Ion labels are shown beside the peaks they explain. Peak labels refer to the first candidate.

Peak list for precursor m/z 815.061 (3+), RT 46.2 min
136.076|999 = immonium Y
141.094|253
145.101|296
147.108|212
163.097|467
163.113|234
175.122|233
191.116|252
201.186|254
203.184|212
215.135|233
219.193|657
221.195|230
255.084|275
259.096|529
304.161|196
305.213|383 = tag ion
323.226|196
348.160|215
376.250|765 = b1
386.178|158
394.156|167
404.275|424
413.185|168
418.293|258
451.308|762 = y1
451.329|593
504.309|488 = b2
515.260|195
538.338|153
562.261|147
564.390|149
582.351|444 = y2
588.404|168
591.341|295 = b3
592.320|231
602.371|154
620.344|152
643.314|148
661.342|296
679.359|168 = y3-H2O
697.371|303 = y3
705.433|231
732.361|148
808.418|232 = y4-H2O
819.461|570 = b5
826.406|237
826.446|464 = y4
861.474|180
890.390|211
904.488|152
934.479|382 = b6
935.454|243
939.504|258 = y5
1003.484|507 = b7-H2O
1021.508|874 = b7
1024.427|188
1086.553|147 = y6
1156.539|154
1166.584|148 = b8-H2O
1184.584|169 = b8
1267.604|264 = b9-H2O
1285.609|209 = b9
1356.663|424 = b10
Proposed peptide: [+304.2054]-AQSIDDSYTAFLEDMK[+304.2054] isolated at M+1 [probable, 90%]
Modifications: an iTRAQ 8-plex tag on the N-terminus and an iTRAQ 8-plex tag on K16 | Molecular formula: C93[13C]14H168N24[15N]2O36S | Intensity explained: 47% | Cleavages seen: 14 of 15 | Observed mass: 2442.161 Da (M+1 peak)

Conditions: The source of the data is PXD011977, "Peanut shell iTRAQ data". Sample: Arachis hypogaea. Conditions of this sample: run type: fraction series; material: shell; extract: high-pH reversed-phase peptide fraction; itraq channels: mixed treatment conditions. The sample was digested using trypsin. MS used: TripleTOF 5600.